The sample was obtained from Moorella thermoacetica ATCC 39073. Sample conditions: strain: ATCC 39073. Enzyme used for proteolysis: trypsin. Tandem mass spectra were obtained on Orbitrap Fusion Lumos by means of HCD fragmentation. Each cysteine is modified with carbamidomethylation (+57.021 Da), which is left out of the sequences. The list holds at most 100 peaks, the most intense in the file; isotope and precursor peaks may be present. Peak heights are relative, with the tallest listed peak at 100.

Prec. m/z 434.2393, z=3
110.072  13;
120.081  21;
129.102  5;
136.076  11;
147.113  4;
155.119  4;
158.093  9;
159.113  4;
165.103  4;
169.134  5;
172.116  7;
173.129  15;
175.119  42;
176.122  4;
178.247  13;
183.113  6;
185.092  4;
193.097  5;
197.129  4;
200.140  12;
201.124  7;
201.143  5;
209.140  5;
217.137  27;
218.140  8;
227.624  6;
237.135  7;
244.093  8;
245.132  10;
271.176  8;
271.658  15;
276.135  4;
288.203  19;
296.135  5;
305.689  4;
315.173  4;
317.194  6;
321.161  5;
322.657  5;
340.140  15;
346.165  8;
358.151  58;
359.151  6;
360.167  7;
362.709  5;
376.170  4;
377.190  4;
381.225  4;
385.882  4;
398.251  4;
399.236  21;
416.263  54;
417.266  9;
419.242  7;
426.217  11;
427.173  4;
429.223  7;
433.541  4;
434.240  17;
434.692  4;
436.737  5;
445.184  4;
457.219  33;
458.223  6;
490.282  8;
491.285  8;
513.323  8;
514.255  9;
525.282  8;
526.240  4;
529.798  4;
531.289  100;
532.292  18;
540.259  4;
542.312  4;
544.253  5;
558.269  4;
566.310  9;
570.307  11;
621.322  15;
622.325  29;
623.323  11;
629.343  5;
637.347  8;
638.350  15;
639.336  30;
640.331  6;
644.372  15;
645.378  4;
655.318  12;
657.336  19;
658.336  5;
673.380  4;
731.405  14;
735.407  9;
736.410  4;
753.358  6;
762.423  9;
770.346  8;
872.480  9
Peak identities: 175.119 (y1 +R), 288.203 (y2 +L), 416.263 (y3 +Q), 531.289 (y4 +D), 644.372 (y5 +L), 731.405 (y6 +S), 358.151 (b3 +GYH), 457.219 (b4 +V), 570.307 (b5 +I), 657.336 (b6 +S), 158.093 (y1-NH3), 271.176 (y2-NH3), 398.251 (y3-H2O), 399.236 (y3-NH3), 340.140 (b3-H2O), 193.097 (a2), 429.223 (a4), 542.312 (a5), 629.343 (a6), 434.240 (parent^3), 173.129 (int. IS-CO), 183.113 (int. IS-H2O), 201.124 (int. IS), 209.140 (int. HV-CO), 237.135 (int. HV), 244.093 (int. DQ), 110.072 (H immonium), 136.076 (Y immonium), 176.122 (y1 isotope), 359.151 (b3 isotope), 417.266 (y3 isotope), 458.223 (b4 isotope), 532.292 (y4 isotope), 645.378 (y5 isotope), 658.336 (b6 isotope)
Plausible peptides:
1. GYHVISLDQLR (0.99)
Elemental formula: C58H93N17O17; Theoretical neutral mass: 1299.6935 Da